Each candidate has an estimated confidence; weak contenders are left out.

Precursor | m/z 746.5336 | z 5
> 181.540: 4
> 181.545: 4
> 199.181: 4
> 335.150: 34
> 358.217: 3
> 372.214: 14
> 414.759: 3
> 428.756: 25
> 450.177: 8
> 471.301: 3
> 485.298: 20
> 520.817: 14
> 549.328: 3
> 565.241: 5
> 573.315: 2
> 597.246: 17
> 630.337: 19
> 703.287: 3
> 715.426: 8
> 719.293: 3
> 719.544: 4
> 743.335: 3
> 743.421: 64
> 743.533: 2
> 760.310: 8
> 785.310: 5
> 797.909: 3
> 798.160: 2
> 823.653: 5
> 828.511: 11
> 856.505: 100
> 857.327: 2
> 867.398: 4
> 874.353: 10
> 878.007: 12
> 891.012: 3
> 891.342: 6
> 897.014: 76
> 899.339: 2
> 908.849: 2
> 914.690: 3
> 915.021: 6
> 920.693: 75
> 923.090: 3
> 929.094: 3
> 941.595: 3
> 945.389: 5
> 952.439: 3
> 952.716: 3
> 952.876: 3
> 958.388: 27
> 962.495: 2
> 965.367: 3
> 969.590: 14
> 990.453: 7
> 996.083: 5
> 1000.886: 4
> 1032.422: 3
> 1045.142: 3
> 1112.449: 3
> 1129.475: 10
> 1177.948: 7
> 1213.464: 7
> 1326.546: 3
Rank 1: unidentified
Precursor neutral mass: 3727.632 Da

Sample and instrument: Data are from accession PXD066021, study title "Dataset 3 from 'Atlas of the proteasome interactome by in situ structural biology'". Taxonomy: Homo sapiens. Experimental condition: strain: HCT116; material: cells; genotype: RPN11 biotin-TEV tagged knock-in; treatment: in situ SDA UV crosslinking. Peptides were produced with trypsin as the protease. The experiment used Orbitrap Eclipse as its mass spectrometer.